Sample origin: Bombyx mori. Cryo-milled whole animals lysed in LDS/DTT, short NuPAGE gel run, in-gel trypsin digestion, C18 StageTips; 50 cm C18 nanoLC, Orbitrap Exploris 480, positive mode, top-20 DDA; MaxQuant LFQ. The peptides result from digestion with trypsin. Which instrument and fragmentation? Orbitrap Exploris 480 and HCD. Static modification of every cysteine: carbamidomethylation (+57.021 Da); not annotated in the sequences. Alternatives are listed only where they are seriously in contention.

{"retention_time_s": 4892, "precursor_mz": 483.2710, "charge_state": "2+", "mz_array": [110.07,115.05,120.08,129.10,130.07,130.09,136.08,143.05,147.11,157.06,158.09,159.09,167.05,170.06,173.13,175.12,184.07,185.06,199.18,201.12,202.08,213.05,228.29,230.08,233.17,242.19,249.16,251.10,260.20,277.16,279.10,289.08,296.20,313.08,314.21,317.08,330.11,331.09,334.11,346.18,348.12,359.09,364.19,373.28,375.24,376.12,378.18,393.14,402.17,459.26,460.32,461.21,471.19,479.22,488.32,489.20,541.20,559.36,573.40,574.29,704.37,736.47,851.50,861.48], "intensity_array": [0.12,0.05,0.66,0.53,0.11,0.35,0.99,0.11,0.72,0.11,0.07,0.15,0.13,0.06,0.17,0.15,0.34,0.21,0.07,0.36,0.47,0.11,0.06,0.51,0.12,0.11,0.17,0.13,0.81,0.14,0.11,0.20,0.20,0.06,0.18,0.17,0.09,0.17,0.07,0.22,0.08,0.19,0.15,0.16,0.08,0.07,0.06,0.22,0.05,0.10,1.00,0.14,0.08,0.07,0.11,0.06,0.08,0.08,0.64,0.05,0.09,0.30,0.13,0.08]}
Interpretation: NDYISILK
Confidence: 0.99
Mass error: +4.7 ppm; Matched intensity: 67%; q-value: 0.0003; Protein match: protein disulfide-isomerase (A0A8R1WL22); Residues: 301-308; Stretches of unproven order: none
Explained peaks:
y4 460.32
immonium Y 136.08
y2 260.20
y1 147.11
y5 573.40
y1-18 129.10
b2 230.08
a2 202.08
internal-IS 201.12
y1-17 130.09
y6 736.47
b3 393.14
internal-YIS-18 346.18
internal-ISI-18 296.20
internal-ISI 314.21
internal-IS-28 173.13
internal-YI-28 249.16
y3 373.28
internal-YIS 364.19
internal-YI 277.16
y7 851.50
internal-DY-28 251.10
b2-17 213.05
y2-18 242.19
internal-DY 279.10
b3-17 376.12
internal-DYIS 479.22
b4-17 489.20